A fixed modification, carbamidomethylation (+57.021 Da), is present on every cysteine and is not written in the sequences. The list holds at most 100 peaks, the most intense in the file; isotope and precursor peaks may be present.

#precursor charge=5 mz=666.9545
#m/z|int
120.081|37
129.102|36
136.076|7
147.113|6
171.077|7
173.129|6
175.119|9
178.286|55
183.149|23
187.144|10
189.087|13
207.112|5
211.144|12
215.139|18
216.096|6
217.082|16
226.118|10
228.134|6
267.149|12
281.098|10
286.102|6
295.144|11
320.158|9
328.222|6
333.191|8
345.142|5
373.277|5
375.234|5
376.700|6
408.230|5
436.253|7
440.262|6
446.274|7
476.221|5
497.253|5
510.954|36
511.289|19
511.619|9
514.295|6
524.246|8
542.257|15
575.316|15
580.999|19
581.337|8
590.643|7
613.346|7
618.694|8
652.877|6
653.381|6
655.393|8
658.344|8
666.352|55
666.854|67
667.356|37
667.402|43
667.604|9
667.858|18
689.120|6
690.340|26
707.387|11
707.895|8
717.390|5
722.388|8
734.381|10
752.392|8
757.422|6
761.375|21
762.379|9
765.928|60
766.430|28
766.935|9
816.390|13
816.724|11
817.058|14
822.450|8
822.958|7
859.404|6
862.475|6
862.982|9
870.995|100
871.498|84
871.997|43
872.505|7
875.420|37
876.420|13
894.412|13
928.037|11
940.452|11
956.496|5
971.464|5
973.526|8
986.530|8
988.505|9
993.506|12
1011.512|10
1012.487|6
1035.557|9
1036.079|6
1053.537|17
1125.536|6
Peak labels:
m/z 120.081: immonium F
m/z 175.119: y1
m/z 216.096: b2
m/z 436.253: PQPL internal
m/z 510.954: y13³⁺
m/z 511.289: y13³⁺ iso1
m/z 511.619: y13³⁺ iso2
m/z 524.246: b5-H2O
m/z 542.257: b5
m/z 580.999: y15³⁺
m/z 581.337: y15³⁺ iso1
m/z 618.694: y16³⁺
m/z 652.877: y11²⁺
m/z 653.381: y11²⁺ iso1
m/z 734.381: b7-H2O
m/z 752.392: b7
m/z 765.928: y13²⁺
m/z 766.430: y13²⁺ iso1
m/z 766.935: y13²⁺ iso2
m/z 862.475: y15-NH3²⁺
m/z 862.982: y15-NH3²⁺ iso1
m/z 870.995: y15²⁺
m/z 871.498: y15²⁺ iso1
m/z 871.997: y15²⁺ iso2
m/z 872.505: y15²⁺ iso3
Rank 1: QSTPQPLFSTSSSEIPLPESLHTKPNVRPR
Conf.: 90%
Elemental formula: C146H236N42O47
Monoisotopic mass: 3329.7368 Da
Precursor mass error: -0.2 ppm
Intensity explained: 37%
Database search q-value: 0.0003
Source protein: Mediator of DNA damage checkpoint protein 1 (Mdc1, Q5PSV9)
Stretches of unproven order: Q1-S2, T3-Q5, P6-L7, F8-E14, P16-L17, P18-E19, S20-P29

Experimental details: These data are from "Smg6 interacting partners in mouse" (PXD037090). The sample analysed here came from Mus musculus. Adult mouse testis lysate in nondenaturing buffer; IP with anti-SMG6, anti-SMG7 or rabbit IgG on Dynabeads Protein G; washed; nanoLC (C18, 30 min gradient) Orbitrap MS with HCD data-dependent acquisition. Experimental condition: material: chromatoid body from testis; genotype: control (Smg6 floxed, Ngn3-Cre negative); extract: DDX4 immunoprecipitation (chromatoid body isolation). The protease used was trypsin. Run on LTQ Orbitrap Elite, fragmented with HCD.